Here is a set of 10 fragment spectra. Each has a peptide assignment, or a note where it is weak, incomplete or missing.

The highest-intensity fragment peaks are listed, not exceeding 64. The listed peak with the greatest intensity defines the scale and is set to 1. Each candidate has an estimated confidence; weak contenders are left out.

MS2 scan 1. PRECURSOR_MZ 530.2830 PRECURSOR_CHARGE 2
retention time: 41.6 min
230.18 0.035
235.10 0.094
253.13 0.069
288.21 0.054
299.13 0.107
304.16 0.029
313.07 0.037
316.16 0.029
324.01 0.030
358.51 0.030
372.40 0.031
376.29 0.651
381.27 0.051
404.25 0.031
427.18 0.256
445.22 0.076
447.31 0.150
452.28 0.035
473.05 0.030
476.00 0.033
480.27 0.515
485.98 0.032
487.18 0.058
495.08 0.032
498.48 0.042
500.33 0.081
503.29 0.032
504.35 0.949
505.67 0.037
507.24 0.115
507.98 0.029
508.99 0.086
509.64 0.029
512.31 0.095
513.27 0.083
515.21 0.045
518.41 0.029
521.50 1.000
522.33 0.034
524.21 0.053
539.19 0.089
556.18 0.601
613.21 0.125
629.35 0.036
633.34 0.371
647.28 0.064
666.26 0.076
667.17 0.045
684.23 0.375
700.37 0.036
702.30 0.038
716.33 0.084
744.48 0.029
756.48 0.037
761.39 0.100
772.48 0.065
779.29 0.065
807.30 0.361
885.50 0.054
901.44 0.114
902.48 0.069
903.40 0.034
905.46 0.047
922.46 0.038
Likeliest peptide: unassigned

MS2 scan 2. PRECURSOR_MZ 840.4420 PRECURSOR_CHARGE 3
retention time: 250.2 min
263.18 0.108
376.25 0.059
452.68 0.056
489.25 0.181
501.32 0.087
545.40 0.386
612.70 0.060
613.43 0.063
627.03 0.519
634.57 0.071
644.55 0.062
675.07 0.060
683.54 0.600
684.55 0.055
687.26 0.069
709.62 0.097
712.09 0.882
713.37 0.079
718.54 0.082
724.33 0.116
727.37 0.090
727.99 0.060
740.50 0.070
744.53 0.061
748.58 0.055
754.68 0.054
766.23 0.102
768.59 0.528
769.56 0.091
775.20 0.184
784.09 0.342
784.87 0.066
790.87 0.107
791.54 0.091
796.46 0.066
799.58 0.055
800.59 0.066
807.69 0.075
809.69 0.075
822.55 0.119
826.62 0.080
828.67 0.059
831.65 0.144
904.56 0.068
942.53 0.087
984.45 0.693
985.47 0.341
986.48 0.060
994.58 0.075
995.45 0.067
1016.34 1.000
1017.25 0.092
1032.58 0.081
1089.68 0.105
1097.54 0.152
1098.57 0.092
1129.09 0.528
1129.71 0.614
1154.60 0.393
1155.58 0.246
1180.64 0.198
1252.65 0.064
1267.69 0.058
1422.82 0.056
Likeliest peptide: no confident match

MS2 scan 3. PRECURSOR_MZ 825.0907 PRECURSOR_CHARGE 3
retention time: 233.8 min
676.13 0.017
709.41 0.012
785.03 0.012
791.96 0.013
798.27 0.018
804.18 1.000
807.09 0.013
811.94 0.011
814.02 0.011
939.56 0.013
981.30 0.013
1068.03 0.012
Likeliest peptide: unknown

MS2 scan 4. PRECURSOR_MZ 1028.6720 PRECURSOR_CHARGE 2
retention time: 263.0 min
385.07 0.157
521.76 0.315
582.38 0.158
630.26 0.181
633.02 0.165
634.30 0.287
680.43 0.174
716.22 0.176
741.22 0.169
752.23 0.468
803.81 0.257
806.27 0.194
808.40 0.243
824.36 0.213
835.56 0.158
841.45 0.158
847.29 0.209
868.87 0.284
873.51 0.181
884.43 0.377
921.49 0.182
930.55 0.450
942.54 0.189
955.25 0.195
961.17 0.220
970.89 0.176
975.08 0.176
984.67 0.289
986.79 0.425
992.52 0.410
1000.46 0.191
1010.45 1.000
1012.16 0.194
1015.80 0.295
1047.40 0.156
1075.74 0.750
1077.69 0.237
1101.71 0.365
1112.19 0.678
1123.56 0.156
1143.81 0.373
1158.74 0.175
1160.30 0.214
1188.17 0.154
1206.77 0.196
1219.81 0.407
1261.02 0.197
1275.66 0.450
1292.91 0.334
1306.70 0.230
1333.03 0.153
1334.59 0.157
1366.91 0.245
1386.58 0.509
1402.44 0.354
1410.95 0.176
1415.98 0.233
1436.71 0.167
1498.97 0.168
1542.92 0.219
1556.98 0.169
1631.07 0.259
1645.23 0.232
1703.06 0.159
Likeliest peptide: no reliable match

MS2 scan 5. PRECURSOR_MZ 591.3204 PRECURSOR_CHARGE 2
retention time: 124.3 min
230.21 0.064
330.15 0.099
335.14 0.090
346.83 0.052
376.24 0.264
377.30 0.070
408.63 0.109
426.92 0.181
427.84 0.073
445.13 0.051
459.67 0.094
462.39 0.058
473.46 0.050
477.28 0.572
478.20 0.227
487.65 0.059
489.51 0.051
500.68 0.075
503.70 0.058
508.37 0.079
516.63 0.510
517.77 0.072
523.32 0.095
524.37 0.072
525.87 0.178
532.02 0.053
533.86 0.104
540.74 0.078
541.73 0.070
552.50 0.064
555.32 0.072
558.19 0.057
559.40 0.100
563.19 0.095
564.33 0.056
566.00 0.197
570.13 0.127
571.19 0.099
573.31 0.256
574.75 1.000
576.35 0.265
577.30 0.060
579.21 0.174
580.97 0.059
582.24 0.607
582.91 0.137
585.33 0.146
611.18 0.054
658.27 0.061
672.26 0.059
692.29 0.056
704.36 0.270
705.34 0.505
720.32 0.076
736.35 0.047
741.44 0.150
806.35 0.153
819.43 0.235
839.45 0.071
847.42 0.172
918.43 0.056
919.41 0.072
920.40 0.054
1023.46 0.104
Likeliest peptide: unidentified

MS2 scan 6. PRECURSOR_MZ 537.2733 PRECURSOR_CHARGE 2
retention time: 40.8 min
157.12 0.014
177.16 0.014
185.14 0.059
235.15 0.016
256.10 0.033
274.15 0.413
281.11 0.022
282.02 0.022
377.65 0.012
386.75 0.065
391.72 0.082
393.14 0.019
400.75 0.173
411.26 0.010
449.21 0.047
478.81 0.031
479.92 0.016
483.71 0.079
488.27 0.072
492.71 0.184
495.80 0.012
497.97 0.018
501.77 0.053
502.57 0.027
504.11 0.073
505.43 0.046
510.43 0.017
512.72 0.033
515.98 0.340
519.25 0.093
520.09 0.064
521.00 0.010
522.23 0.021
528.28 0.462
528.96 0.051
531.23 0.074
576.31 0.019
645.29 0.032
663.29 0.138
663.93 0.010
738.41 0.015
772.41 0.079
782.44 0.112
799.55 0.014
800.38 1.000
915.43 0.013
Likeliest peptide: [TMT6plex]-TASSSHPSA
Estimated probability: 85%
Other possibilities: nothing close
PTMs: a TMT 6/10/11-plex tag on the N-terminus | Monoisotopic mass: 1072.5352 Da | Cleavages seen: 4 of 8
Assigned peaks:
b6	800.38
precursor-18^2	528.28
y3	274.15
b8^2	492.71
b6^2	400.75
b5	663.29
b6-18	782.44
b6-18^2	391.72
a6	772.41
y3-18	256.10
b5-18	645.29
b4	576.31

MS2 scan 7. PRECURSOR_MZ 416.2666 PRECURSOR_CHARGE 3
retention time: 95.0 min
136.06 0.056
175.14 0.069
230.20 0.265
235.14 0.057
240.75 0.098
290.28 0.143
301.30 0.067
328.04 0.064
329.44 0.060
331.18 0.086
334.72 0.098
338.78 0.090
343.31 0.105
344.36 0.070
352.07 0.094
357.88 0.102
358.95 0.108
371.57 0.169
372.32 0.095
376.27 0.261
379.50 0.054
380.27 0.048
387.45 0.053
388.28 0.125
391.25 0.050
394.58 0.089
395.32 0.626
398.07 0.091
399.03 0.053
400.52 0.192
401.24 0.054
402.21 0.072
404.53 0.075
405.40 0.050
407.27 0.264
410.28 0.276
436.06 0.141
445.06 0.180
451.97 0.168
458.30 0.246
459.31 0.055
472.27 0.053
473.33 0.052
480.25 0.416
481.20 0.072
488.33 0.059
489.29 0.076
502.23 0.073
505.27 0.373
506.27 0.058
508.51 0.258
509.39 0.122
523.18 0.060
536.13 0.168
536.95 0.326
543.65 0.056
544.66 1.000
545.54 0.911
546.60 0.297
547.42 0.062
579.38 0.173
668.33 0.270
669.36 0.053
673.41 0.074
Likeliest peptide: [TMT6plex]-AATLREK[TMT6plex]
Estimated probability: 80%
Other possibilities: nothing close
Assigned peaks:
y2	505.27
precursor-18^3	410.28
y1	376.27
b2	372.32
y3^2	331.18
b1	301.30
y2-17	488.33
y2 M+1	506.27

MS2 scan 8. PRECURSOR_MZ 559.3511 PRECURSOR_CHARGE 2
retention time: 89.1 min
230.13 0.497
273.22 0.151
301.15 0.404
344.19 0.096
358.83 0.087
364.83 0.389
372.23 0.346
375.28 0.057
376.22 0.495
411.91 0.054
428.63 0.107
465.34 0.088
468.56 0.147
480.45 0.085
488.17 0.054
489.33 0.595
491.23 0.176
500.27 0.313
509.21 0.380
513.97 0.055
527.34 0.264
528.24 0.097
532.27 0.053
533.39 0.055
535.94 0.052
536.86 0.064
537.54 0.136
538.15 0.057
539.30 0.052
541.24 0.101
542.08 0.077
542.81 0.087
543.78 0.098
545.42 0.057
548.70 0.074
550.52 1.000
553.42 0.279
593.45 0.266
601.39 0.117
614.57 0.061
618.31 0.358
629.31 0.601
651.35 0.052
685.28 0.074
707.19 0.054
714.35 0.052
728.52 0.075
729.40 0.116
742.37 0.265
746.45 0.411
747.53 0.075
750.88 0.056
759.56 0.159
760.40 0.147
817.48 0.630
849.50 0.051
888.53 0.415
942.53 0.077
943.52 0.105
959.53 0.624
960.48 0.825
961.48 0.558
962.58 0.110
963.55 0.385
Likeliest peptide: [TMT6plex]-AAGAELK[TMT6plex]
Estimated probability: 55%
Other possibilities: nothing close
Assigned peaks:
precursor-18^2	550.52
y6	817.48
b5	629.31
y2	489.33
y1	376.22
y5	746.45
b1	301.15
y3	618.31
b2	372.23
b4	500.27
b6	742.37
a1	273.22
y3-17	601.39
y5-17	729.40
a2	344.19
y5 M+1	747.53
y5-18	728.52
a6	714.35

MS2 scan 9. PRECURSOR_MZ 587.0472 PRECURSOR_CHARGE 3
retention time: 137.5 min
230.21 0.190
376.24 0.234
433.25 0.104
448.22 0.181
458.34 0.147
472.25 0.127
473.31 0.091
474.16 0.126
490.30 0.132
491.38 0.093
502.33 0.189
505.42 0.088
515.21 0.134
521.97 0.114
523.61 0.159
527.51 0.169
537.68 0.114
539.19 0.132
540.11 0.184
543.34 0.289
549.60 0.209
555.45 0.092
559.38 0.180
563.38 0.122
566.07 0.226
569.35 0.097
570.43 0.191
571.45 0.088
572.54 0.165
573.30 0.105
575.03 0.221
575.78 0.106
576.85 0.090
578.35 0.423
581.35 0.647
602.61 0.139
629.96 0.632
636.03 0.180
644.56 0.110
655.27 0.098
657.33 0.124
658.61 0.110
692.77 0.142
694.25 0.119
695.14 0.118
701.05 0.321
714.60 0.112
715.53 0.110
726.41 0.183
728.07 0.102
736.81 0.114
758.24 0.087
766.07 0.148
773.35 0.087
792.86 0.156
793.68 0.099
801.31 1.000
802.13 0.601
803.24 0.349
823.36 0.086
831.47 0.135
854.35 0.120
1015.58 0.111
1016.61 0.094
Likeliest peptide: [TMT6plex]-LSLSLSQK[TMT6plex]LRR
Estimated probability: 50%
Other possibilities: nothing close
Assigned peaks:
y4	801.31
b4	629.96
y4 M+1	802.13
b3	543.34
b10^2	792.86
a3	515.21

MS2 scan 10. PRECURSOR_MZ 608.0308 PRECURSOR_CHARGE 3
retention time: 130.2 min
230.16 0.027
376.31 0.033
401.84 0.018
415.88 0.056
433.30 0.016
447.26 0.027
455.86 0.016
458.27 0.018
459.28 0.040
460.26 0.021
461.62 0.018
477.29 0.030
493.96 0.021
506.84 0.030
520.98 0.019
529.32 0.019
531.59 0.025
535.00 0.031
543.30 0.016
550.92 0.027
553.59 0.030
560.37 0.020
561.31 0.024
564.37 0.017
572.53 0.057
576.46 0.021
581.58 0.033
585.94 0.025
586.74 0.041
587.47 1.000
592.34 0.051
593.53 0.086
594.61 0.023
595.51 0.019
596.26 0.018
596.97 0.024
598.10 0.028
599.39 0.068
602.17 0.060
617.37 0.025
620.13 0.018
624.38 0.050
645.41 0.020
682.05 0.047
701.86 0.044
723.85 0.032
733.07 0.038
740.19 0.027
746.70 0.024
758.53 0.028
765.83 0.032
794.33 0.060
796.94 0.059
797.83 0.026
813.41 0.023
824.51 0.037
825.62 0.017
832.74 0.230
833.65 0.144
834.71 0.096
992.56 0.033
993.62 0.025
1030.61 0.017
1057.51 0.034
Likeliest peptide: [TMT6plex]-TETIRPASIFTK[TMT6plex]
Estimated probability: 95%
Other possibilities: nothing close
PTMs: a TMT 6/10/11-plex tag on the N-terminus and a TMT 6/10/11-plex tag on K12 | Monoisotopic mass: 1821.0766 Da | Cleavages seen: 7 of 11 | Taxon: Rattus norvegicus
Assigned peaks:
y3	624.38
y10^2	682.05
y2-18	459.28
y5	824.51
y1	376.31
y7	992.56
y2	477.29
y7 M+1	993.62
b3	561.31
y5 M+1	825.62

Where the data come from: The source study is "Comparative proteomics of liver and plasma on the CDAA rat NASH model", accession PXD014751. The sample comes from Rattus norvegicus. Sample conditions: strain: Han Wistar (RjHan:WI); time: 12 weeks on diet; diet: CDAA and CSAA animals mixed in one TMT plex. Cleavage enzyme: trypsin. MS2 spectra: CID, acquired on Orbitrap Fusion Lumos. Fragment tolerance: 0.5 m/z.